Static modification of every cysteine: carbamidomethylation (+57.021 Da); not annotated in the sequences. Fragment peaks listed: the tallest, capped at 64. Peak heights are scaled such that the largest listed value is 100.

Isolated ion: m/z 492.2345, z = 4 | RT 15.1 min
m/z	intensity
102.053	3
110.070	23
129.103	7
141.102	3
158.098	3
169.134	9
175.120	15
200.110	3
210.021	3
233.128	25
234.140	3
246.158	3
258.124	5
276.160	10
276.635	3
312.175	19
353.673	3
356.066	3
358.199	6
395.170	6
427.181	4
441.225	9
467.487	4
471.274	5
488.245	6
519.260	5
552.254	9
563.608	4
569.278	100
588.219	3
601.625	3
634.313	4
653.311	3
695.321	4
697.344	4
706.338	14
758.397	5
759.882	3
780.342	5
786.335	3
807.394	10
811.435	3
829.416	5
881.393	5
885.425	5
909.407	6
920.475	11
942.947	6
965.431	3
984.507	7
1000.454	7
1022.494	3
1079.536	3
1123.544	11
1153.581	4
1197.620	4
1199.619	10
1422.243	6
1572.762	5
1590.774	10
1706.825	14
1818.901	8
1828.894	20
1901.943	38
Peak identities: immonium H 110.070; y1 175.120; a2 233.128; y4-NH3(2+) 276.635; y2 312.175; y5(2+) 353.673; internal-HQE 395.170; y3 441.225; b13(3+) 552.254; y4 569.278; y10(2+) 653.311; y5 706.338; y6 807.394; y7 920.475; y12-H2O 1572.762; y12 1590.774; y14 1818.901
Peptide matches:
1. M(+15.99)IDERQQELTHQEHR (99%)
Calculated mass: 1964.9123 Da; Mass error: -1.7 ppm; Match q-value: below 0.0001; Stretches of unproven order: I2-D3, E4-R5, Q6-E8

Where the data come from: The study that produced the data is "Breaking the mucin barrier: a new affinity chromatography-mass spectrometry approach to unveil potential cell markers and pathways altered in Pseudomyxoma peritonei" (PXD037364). Species listed for the study: Homo sapiens and Trypanosoma cruzi cruzi. Protein cleavage by trypsin. Run on TripleTOF 6600.